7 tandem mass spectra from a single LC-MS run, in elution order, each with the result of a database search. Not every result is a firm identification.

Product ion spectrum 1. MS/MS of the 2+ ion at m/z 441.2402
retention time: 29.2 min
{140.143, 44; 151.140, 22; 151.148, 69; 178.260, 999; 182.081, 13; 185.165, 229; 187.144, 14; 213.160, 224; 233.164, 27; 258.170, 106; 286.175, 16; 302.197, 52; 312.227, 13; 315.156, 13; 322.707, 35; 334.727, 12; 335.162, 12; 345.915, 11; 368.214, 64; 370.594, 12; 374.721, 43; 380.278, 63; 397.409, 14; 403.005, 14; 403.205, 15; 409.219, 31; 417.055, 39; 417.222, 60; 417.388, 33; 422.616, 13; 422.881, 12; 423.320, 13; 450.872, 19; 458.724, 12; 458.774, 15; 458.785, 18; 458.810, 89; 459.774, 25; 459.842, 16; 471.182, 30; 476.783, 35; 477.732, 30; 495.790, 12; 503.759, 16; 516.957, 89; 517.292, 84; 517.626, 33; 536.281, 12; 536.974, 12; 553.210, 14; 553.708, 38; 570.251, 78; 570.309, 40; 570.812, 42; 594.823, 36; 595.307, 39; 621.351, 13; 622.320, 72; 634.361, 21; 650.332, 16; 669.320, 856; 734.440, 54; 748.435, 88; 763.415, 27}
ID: LVVVHAED - 0.75
Annotation: y4 at 471.182 | y5 at 570.251 | y6 at 669.320 | y6^2+ at 335.162 | b2 at 213.160 | b3 at 312.227 | b7 at 748.435 | b7^2+ at 374.721 | a2 at 185.165

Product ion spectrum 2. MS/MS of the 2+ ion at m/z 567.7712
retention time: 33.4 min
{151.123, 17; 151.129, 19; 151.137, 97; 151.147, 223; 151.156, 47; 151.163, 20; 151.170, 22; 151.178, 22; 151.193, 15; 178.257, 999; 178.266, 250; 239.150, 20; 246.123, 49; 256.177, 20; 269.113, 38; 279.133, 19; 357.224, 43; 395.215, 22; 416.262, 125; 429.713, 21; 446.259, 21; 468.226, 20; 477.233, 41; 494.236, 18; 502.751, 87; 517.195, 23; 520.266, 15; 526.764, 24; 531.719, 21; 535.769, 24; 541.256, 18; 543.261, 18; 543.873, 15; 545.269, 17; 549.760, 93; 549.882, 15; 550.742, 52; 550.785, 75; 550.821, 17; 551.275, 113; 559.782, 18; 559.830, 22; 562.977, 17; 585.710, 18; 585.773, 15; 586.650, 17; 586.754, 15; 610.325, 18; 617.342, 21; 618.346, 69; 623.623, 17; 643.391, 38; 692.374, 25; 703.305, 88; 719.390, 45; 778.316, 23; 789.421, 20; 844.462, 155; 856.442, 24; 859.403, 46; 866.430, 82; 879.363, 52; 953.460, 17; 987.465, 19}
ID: VRTQM[Oxidation]PHYS - 0.25
Annotation: y2 at 269.113 | y6 at 778.316 | y7 at 879.363 | b2 at 256.177 | b3 at 357.224 | b7 at 866.430 | b2-NH3 at 239.150 | p-CH4SO^2+ at 535.769

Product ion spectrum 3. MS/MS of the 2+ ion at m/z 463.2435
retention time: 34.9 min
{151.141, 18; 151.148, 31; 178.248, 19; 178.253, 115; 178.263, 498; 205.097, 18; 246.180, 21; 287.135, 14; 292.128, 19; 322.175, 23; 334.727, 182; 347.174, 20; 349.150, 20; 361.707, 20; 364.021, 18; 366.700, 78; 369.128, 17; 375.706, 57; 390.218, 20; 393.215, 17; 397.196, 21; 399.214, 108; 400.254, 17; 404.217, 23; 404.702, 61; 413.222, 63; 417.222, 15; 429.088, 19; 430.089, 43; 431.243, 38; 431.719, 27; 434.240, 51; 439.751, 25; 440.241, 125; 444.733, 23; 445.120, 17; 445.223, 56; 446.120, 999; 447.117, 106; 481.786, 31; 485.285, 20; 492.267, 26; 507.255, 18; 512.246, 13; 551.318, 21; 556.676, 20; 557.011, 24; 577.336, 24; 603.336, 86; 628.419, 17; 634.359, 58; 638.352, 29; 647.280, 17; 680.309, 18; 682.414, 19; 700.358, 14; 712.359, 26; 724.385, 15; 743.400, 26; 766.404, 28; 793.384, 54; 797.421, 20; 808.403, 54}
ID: GAYGLAM[Oxidation]KV - 0.90
Annotation: y2 at 246.180 | y3 at 393.215 | y5 at 577.336 | y6 at 634.359 | y7 at 797.421 | y7^2+ at 399.214 | b3 at 292.128 | b4 at 349.150 | b7 at 680.309 | b8 at 808.403 | b8^2+ at 404.702 | y4-CH4SO at 400.254 | p-CH4SO^2+ at 431.243

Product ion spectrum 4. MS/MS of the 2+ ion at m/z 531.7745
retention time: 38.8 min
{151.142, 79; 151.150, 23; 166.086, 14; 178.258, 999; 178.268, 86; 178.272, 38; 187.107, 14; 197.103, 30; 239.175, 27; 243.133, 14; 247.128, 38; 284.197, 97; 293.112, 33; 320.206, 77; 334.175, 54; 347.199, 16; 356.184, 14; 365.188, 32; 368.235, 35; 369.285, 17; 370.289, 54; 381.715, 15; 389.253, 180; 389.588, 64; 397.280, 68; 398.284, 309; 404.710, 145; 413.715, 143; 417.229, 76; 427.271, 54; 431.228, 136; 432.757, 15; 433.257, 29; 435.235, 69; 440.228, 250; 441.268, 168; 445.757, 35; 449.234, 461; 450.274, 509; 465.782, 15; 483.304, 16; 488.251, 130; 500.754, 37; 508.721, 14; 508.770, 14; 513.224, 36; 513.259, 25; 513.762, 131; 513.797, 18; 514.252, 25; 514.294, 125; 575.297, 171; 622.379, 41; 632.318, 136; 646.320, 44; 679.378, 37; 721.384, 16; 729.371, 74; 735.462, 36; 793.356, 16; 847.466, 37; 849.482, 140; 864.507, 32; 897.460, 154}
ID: RIM[Oxidation]GTGPPAF - 0.99
Annotation: y1 at 166.086 | y3 at 334.175 | y4 at 431.228 | y5 at 488.251 | y7 at 646.320 | y8 at 793.356 | b3 at 417.229 | b5 at 575.297 | b6 at 632.318 | b7 at 729.371 | b7^2+ at 365.188 | b8^2+ at 413.715 | b9 at 897.460 | b9^2+ at 449.234 | b7-H2O^2+ at 356.184 | b8-H2O^2+ at 404.710 | b9-H2O^2+ at 440.228

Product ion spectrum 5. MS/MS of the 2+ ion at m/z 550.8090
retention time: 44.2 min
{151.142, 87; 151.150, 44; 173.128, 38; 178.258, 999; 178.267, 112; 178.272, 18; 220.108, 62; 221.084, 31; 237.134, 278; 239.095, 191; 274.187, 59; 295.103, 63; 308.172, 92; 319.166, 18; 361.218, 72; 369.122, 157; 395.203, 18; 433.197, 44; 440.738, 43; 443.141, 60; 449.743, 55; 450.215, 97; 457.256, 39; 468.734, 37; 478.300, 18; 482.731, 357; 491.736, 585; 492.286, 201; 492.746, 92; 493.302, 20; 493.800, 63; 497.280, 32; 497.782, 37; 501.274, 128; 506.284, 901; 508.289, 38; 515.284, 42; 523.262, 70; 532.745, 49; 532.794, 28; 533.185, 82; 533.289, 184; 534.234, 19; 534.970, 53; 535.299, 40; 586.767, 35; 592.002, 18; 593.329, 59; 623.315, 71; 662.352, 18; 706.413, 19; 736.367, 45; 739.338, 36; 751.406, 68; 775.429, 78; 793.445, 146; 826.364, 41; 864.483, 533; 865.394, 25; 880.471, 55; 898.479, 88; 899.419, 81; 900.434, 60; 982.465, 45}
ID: VHASLDKFLA - 0.99
Annotation: y4 at 478.300 | y5 at 593.329 | y6 at 706.413 | y7 at 793.445 | y8 at 864.483 | y9^2+ at 501.274 | b2 at 237.134 | b3 at 308.172 | b4 at 395.203 | b5 at 508.289 | b6 at 623.315 | b7 at 751.406 | b8 at 898.479 | b8^2+ at 449.743 | b9^2+ at 506.284 | y7-H2O at 775.429 | b8-H2O at 880.471 | b8-H2O^2+ at 440.738 | b9-H2O^2+ at 497.280 | b9-H2O^2+ M+1 at 497.782
Looks chimeric with: SLYEM[Oxidation]VSRV, charge 2, m/z 550.28; its peaks: y2 at 274.187 | y3 at 361.218 | y6 at 736.367 | b6 at 739.338 | b7 at 826.364 | b8 at 982.465

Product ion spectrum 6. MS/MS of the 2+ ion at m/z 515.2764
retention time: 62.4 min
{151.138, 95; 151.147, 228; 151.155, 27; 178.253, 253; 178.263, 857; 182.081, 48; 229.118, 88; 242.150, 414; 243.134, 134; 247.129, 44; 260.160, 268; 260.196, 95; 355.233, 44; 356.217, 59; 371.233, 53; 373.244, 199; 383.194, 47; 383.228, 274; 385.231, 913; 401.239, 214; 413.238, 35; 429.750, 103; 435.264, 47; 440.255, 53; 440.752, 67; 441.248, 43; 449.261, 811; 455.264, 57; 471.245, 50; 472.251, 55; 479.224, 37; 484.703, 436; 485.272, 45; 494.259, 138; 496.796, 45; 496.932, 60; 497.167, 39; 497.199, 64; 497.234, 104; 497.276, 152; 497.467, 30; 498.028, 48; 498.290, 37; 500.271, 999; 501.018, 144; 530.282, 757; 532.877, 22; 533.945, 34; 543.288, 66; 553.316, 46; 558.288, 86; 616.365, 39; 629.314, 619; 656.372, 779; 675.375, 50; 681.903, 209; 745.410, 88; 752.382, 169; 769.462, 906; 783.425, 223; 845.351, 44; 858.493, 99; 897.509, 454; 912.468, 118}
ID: SISIEPGVEV - 0.90
Annotation: y2 at 247.129 | y5 at 500.271 | y6 at 629.314 | b4 at 401.239 | b5 at 530.282 | b8 at 783.425 | b9 at 912.468 | y2-H2O at 229.118 | b4-H2O at 383.228 | a3 at 260.160 | a4 at 373.244 | int(EPGV) at 383.194

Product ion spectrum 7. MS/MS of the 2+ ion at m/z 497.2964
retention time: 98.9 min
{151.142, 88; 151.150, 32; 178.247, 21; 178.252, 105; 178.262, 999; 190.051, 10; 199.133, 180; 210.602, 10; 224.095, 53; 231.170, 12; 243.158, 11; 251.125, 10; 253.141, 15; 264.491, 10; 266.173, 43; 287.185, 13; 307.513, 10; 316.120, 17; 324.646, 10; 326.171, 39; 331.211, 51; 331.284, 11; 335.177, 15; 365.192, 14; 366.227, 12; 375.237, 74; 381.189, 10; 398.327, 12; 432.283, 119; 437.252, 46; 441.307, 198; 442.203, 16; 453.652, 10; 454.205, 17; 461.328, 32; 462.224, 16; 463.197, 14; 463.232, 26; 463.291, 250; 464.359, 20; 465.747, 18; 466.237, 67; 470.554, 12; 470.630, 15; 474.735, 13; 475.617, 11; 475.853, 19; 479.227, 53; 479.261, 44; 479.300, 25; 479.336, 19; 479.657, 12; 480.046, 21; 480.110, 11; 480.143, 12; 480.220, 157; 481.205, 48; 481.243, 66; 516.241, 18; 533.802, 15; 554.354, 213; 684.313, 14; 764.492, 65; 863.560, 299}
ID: not identified

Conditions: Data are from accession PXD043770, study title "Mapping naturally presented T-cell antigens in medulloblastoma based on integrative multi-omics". Sample: Homo sapiens. Immunopeptidomics atlas of medulloblastoma: HLA class I and class II peptides were immunoprecipitated from tumors of patients and sequenced by LC-MS/MS to find tumor-associated antigens, compared against a benign immunopeptidome database and integrated with transcriptomic and epigenetic data. Each tumor gives HLA class I and, for some, class II eluates, often with repeated injections. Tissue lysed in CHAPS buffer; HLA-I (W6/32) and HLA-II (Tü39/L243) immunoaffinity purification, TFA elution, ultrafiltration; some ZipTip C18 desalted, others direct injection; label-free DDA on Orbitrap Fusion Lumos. Conditions of this sample: material: brain tumor tissue; clinical group: medulloblastoma; extract: HLA class I immunoprecipitation (W6/32). Protease digestion: not performed. Recorded with CID fragmentation (instrument: Orbitrap Fusion Lumos).